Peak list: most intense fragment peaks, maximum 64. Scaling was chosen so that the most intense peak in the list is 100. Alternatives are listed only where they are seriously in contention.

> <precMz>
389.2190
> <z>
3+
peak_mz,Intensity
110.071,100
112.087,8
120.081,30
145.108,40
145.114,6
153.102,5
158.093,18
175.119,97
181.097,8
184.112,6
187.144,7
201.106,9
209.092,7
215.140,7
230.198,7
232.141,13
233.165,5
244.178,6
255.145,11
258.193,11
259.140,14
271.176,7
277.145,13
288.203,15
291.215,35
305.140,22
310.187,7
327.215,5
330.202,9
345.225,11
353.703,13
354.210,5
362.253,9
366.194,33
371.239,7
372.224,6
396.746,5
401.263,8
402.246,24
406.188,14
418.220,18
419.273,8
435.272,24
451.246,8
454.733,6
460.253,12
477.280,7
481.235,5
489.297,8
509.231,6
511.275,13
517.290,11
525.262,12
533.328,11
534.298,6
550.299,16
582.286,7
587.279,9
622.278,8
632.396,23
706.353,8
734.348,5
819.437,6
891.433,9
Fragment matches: 175.119 y1, 288.203 y2, 435.272 y3, 550.299 y4, 353.703 y5^2, 454.733 y7^2, 258.193 b1, 345.225 b2, 460.253 b3, 366.194 b5^2, 158.093 y1-NH3, 271.176 y2-NH3, 891.433 y7-NH3, 327.215 b2-H2O, 230.198 a1, 112.087 imm(R-NH3), 120.081 imm(F), 145.108 cleaved tag
ID: (itraq4)-LSDRDFLR 99%
Modified residues: an iTRAQ 4-plex tag on the N-terminus
Molecular formula: C48[13C]3H84N15[15N]O15
Monoisotopic mass: 1164.6373 Da
Precursor mass error: -1.8 ppm
Intensity explained: 40%
Backbone bonds with an ion: 7 of 7
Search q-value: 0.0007
Protein: Dynein axonemal heavy chain 1 (Dnah1, E9Q8T7)
Protein positions: 3243-3250

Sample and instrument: This one is from Mus musculus. Experimental condition: material: sperm; itraq mix: Cmtm4 knockout and wild type. Protein cleavage by trypsin. The experiment used Q Exactive as its mass spectrometer.